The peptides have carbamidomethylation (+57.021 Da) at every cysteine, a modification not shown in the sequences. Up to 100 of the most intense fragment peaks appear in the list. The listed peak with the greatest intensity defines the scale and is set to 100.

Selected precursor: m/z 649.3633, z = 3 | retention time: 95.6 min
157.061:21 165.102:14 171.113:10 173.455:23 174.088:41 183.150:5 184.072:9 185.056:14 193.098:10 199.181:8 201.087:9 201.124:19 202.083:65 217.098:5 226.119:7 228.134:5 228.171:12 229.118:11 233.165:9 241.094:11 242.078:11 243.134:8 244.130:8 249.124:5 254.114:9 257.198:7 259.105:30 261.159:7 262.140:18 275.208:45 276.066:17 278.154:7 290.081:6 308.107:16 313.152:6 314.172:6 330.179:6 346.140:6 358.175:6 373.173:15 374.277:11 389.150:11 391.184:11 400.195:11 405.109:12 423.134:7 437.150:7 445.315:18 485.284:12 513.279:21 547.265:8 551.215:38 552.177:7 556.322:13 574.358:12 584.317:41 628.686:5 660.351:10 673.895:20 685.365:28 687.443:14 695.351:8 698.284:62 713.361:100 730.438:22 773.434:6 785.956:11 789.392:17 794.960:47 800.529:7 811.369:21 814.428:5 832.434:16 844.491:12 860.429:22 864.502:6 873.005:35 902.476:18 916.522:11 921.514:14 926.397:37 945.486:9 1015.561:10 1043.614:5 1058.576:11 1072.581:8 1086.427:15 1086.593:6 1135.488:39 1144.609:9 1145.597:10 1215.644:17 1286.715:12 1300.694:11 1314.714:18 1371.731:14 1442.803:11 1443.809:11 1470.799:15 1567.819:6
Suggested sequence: NSGVEIFRQDIIEAVKK - 0.99
Mods: none
Molecular formula: C86H144N24O27
Calculated mass: 1945.0633 Da
Precursor mass error: +2.5 ppm
Intensity explained: 33%
Cleavages seen: 13 of 16
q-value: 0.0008
From protein: Met-10+ like-protein (HMPREF0397_0168, D5RAD3)
Protein positions: 126-142
Observed mass: 1945.068 Da
Matched peaks: a2 = 174.088 | b2-H2O = 184.072 | b2-NH3 = 185.056 | b2 = 202.083 | int(SGV-H2O) = 226.119 | b3-H2O = 241.094 | b3-NH3 = 242.078 | int(SGV) = 244.130 | y2-H2O = 257.198 | b3 = 259.105 | y2 = 275.208 | int(IEA) = 314.172 | a4 = 330.179 | b4 = 358.175 | int(SGVE) = 373.173 | y3 = 374.277 | y4 = 445.315 | int(FRQD) = 547.265 | y5 = 574.358 | y11++ = 673.895 | y6 = 687.443 | y12++ = 730.438 | y13-H2O++ = 785.956 | y13++ = 794.960 | y7 = 800.529 | y14++ = 844.491 | y15++ = 873.005 | y16++ = 916.522 | y9 = 1043.614
Probably mixed in: ERNLAEFCDIFCEDK, 3+, precursor 649.29. Ions: y2 = 262.140 | y3 = 391.184 | b3 = 400.195 | b4 = 513.279 | y4 = 551.215 | b5 = 584.317 | y5 = 698.284 | b6 = 713.361 | y6 = 811.369 | b7 = 860.429 | y7 = 926.397 | y8 = 1086.427 | b9 = 1135.488

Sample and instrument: Origin (species): Fusobacterium nucleatum subsp. nucleatum ATCC 23726. Conditions of this sample: strain: ATCC 23726; material: cells; genome: NZ_CP028109.1. Proteolysis: trypsin. Spectra from Orbitrap Fusion, fragmentation method HCD.